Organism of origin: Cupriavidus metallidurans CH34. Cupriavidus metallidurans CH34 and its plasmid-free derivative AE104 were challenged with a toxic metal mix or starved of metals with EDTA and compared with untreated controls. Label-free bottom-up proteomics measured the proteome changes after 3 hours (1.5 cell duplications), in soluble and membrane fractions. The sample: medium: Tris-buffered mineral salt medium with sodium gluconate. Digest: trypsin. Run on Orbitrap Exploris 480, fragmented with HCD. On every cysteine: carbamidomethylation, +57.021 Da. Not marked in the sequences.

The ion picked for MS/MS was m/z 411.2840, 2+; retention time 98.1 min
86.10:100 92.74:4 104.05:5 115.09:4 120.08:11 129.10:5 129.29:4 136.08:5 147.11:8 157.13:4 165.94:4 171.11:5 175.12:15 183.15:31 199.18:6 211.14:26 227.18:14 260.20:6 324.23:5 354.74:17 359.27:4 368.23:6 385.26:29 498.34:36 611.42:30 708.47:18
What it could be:
1. LPLLPLR (confidence 99%)
Modified residues: none
Elemental formula: C40H72N10O8
Protein's organism: Cupriavidus metallidurans
Observed mass: 820.553 Da
Order not fixed by the main ion series: P5-L6
Labelled peaks: y1+ at 175.12, y3+ at 385.26, y4+ at 498.34, y5+ at 611.42, y6++ at 354.74, b2+ at 211.14, b3+ at 324.23, y3-NH3+ at 368.23, a2+ at 183.15, internal-LL-CO at 199.18, internal-LL at 227.18, imm. L/I at 86.10